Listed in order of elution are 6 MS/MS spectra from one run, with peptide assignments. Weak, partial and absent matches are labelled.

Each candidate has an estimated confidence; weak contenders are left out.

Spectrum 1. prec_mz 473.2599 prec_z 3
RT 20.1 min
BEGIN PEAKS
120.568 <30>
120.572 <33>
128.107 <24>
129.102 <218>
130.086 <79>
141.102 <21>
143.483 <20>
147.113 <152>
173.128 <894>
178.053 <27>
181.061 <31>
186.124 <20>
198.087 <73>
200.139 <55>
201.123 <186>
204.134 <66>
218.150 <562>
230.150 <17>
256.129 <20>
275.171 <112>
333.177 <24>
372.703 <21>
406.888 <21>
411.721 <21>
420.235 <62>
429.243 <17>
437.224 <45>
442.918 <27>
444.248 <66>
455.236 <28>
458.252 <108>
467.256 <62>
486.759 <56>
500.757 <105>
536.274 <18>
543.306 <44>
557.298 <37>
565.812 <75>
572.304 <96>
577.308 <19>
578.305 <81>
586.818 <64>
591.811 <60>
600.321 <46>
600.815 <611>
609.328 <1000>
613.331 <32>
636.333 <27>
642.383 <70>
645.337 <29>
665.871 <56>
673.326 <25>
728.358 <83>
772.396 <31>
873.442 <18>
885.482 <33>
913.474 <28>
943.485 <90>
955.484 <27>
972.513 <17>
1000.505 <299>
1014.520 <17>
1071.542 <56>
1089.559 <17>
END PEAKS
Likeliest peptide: SLSK[Carbamidomethyl]DREVLDAK
Reliability: 0.40
Next best: SLSKD[Carbamidomethyl]REVLDAK 0.15; SLSKDRE[Carbamidomethyl]VLDAK 0.15; another sequence or form 0.30
Fragment annotation under the best match: 609.328 -> y10++, 173.128 -> a2, 600.815 -> b10++, 218.150 -> y2, 129.102 -> y1-H2O, 201.123 -> b2, 147.113 -> y1, 130.086 -> y1-NH3, 565.812 -> y9++, 444.248 -> y11+++, 467.256 -> precursor-H2O+++, 591.811 -> b10-H2O++, 665.871 -> y11++, 486.759 -> b8++, 200.139 -> y2-H2O, 600.321 -> y10-H2O++, 437.224 -> b7++, 543.306 -> b9++, 557.298 -> y9-NH3++, 636.333 -> b11++, 955.484 -> b8-NH3, 333.177 -> y3, 372.703 -> b6++, 873.442 -> b7, 972.513 -> b8

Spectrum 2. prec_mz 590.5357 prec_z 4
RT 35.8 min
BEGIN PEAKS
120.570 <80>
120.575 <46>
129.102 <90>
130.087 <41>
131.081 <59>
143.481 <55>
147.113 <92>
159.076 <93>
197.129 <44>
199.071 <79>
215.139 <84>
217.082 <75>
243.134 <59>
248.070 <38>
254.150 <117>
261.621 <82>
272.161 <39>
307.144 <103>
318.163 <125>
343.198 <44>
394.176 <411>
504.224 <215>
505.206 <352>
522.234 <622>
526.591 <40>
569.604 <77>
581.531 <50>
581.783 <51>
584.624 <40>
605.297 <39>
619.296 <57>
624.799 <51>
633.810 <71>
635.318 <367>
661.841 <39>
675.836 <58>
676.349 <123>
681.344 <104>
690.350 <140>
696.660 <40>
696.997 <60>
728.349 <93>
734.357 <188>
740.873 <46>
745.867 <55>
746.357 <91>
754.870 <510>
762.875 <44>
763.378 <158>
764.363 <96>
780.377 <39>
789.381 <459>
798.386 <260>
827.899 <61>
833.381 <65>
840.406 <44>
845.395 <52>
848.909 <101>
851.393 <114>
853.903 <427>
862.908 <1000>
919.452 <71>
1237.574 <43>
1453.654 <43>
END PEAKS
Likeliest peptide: unknown

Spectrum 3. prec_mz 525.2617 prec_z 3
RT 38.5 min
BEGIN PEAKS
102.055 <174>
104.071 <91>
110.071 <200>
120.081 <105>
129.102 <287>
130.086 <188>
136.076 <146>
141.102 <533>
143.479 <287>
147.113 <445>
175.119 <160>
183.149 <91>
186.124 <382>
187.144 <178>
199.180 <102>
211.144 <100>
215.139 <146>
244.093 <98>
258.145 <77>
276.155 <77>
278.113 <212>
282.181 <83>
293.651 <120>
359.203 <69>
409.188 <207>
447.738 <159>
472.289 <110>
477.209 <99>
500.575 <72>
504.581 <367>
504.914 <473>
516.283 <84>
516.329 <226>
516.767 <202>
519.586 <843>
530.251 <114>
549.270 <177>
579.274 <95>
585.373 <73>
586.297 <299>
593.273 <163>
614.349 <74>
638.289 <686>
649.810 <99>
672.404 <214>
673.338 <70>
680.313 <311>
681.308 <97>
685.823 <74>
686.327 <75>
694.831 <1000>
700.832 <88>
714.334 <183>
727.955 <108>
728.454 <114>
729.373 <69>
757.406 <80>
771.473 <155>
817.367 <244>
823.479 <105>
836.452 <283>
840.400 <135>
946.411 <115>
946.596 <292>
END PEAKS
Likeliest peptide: K[Carbamidomethyl]LSELEHMC[Carbamidomethyl]LEK
Reliability: 0.70
Next best: [Carbamidomethyl]-KLSELEHMC[Carbamidomethyl]LEK 0.20
Fragment annotation under the best match: 694.831 -> y11++, 519.586 -> precursor-NH3+++, 638.289 -> y10++, 141.102 -> b2-H2O++, 147.113 -> y1, 680.313 -> y5, 129.102 -> y1-H2O, 817.367 -> y6, 409.188 -> y6++, 110.071 -> immonium H, 130.086 -> y1-NH3, 714.334 -> b11++, 549.270 -> y4, 102.055 -> immonium E, 593.273 -> b9++, 447.738 -> b7++, 946.411 -> y7, 530.251 -> y8++, 649.810 -> b10++, 282.181 -> b2-NH3, 757.406 -> b6, 258.145 -> b4++, 276.155 -> y2, 686.327 -> y11-H2O++ 13C, 685.823 -> y11-H2O++

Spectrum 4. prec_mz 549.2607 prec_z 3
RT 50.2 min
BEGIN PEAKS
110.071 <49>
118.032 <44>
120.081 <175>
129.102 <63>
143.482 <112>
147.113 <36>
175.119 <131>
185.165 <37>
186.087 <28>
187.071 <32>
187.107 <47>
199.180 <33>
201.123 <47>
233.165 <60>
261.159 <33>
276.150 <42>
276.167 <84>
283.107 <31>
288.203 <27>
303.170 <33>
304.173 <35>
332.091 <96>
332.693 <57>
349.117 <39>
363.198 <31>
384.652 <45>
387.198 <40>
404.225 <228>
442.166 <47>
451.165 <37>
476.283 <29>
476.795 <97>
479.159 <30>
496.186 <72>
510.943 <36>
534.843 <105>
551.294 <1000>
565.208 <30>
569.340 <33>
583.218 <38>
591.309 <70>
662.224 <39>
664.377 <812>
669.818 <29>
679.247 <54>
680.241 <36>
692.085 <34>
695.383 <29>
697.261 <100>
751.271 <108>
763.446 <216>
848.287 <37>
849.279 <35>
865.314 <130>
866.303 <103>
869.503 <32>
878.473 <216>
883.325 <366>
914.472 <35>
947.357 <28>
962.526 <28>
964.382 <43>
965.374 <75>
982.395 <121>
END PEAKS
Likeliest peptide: QGM[Dioxidation]FSNADVLFQTR
Reliability: 0.90
Fragment annotation: 551.294 -> y4, 664.377 -> y5, 883.325 -> b8, 404.225 -> y3, 878.473 -> y7, 763.446 -> y6, 120.081 -> immonium F, 175.119 -> y1, 865.314 -> b8-H2O, 982.395 -> b9, 751.271 -> b7-NH3, 866.303 -> b8-NH3, 697.261 -> b6, 332.091 -> b3-NH3, 276.167 -> y2, 965.374 -> b9-NH3, 496.186 -> b4, 233.165 -> LF-CO internal, 332.693 -> y5++, 679.247 -> b6-H2O, 964.382 -> b9-H2O, 276.150 -> y4++, 387.198 -> y3-NH3, 349.117 -> b3, 583.218 -> b5, 680.241 -> b6-NH3, 261.159 -> LF internal, 187.071 -> AD internal, 479.159 -> b4-NH3, 565.208 -> b5-H2O, 186.087 -> b2

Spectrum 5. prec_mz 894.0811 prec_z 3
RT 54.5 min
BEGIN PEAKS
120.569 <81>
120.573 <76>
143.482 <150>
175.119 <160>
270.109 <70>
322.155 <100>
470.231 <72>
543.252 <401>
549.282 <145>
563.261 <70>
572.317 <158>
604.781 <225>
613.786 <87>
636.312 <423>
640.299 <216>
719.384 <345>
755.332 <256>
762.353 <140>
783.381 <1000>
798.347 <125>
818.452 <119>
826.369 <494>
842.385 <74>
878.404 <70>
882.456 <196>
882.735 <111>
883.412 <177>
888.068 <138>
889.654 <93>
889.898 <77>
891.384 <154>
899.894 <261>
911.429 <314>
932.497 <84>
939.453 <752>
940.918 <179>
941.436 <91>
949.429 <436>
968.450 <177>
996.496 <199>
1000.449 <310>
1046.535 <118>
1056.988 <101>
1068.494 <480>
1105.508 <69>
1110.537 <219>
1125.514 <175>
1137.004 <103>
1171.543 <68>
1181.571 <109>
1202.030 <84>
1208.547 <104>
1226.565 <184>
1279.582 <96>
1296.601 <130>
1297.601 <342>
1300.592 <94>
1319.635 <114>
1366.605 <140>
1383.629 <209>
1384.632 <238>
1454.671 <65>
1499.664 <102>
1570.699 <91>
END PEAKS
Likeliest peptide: [Acetyl]-RTQDPDAIEGTASDANNVFSNLM[Oxidation]R
Reliability: 0.40
Next best: another sequence or form 0.60
Fragment annotation: 783.381 -> y6, 939.453 -> b8, 826.369 -> b7, 1068.494 -> b9, 949.429 -> b18++, 636.312 -> y5, 543.252 -> b4, 719.384 -> y6-CH4SO, 1297.601 -> b12, 899.894 -> b17++, 755.332 -> b6, 1384.632 -> b13, 604.781 -> b11-H2O++, 1110.537 -> y9, 640.299 -> b5, 1383.629 -> y12, 996.496 -> y8, 882.456 -> y7, 1226.565 -> b11, 940.918 -> b18-NH3++, 1125.514 -> b10, 175.119 -> y1, 572.317 -> y5-CH4SO, 891.384 -> b17-NH3++, 549.282 -> y4, 1296.601 -> y11, 818.452 -> y7-CH4SO, 1046.535 -> y9-CH4SO, 1319.635 -> y12-CH4SO, 1181.571 -> y10, 1208.547 -> b11-H2O, 1499.664 -> b14, 322.155 -> y2, 1279.582 -> b12-H2O, 1570.699 -> b15, 613.786 -> b11++, 932.497 -> y8-CH4SO, 470.231 -> b8++, 563.261 -> b10++, 1454.671 -> y13

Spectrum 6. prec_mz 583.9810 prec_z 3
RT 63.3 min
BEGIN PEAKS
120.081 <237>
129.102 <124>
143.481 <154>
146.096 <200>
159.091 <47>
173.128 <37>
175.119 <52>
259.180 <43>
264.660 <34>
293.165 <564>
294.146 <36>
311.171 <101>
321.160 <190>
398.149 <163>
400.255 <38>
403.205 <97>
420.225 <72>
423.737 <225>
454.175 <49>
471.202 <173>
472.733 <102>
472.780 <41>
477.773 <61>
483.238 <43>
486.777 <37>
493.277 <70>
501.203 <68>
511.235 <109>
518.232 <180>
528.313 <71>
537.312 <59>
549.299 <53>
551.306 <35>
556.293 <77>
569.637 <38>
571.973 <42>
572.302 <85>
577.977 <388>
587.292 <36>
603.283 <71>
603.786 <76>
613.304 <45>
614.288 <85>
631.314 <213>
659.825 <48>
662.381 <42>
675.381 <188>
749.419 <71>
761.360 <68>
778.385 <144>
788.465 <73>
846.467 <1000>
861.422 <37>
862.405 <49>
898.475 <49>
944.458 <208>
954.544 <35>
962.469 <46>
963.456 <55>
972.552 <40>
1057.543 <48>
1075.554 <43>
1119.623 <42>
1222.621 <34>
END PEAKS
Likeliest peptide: KSAIQFLT[Dehydrated]TFLDNNR
Reliability: 0.50
Next best: KSAIQFLTT[Dehydrated]FLDNNR 0.40
Fragment annotation under the best match: 577.977 -> precursor-H2O+++, 120.081 -> immonium F, 631.314 -> y5, 944.458 -> y8-H2O, 675.381 -> b6, 518.232 -> y4, 778.385 -> y6, 472.733 -> y8-H2O++, 403.205 -> y3, 614.288 -> y5-NH3, 788.465 -> b7, 528.313 -> b5, 761.360 -> y6-NH3, 501.203 -> y4-NH3, 477.773 -> b9-H2O++, 175.119 -> y1, 862.405 -> y7-NH3, 1057.543 -> y9-H2O, 962.469 -> y8, 613.304 -> y5-H2O, 1075.554 -> y9, 259.180 -> a3, 1119.623 -> b10, 972.552 -> b9, 400.255 -> b4, 486.777 -> b9++, 861.422 -> y7-H2O, 954.544 -> b9-H2O, 551.306 -> b10-H2O++, 1222.621 -> y10, 264.660 -> b5++

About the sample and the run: Material from Caenorhabditis elegans was analysed. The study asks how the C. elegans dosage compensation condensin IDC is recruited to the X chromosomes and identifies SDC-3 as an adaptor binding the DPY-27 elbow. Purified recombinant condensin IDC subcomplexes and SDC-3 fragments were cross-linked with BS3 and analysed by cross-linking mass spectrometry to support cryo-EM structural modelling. Experimental condition: treatment: BS3 cross-linking; dose: 0.5 mM BS3; extract: in-gel trypsin digest of cross-linked bands. Cleaved with trypsin. These spectra were measured on Orbitrap Ascend.